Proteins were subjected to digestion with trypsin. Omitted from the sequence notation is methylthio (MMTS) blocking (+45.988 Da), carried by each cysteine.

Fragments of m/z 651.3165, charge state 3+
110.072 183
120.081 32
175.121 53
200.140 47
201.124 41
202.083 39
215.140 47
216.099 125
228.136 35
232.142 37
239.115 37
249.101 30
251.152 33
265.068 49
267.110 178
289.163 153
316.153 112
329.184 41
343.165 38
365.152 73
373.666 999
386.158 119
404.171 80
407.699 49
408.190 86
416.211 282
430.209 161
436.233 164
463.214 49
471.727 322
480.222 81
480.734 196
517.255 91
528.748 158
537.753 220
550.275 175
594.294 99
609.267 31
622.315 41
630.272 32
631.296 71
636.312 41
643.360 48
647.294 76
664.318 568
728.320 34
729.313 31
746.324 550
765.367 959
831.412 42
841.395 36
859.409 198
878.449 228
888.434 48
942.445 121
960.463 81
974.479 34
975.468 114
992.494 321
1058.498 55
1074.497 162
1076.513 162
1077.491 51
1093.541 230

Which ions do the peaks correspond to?
373.666 → b6++
765.367 → y7
664.318 → y6
746.324 → b6
471.727 → b8-H2O++
992.494 → y9
1093.541 → y10
878.449 → y8
537.753 → b9++
859.409 → b7
480.734 → b8++
110.072 → immonium H
267.110 → b2
550.275 → y5
436.233 → y4
1074.497 → b9
1076.513 → y10-NH3
430.209 → b7++
528.748 → b9-H2O++
289.163 → y3
216.099 → internal-TN
942.445 → b8-H2O
386.158 → b3-H2O
975.468 → y9-NH3
316.153 → b5++
594.294 → b10++
517.255 → b4
480.222 → internal-HLND
960.463 → b8
404.171 → b3
647.294 → y6-NH3
365.152 → b6-NH3++
631.296 → b5
175.121 → y1
200.140 → internal-LN-CO
215.140 → internal-IT
831.412 → a7
636.312 → b11-NH3++
329.184 → internal-ITN
343.165 → internal-LND
239.115 → a2
232.142 → y2
841.395 → b7-H2O
228.136 → internal-LN
728.320 → b6-H2O
974.479 → y9-H2O
251.152 → internal-HL
120.081 → immonium F
249.101 → b2-H2O

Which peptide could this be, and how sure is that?
HEHLNDITNLTNNFGGR
Probability: 99%
Not ruled out: nothing close

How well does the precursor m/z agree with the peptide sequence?
theoretical_mz=651.3172; error=-1.0 ppm.

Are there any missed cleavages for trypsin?
Zero missed sites.

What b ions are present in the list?
b2, b3, b4, b5, b6, b7, b8, b9 and b10.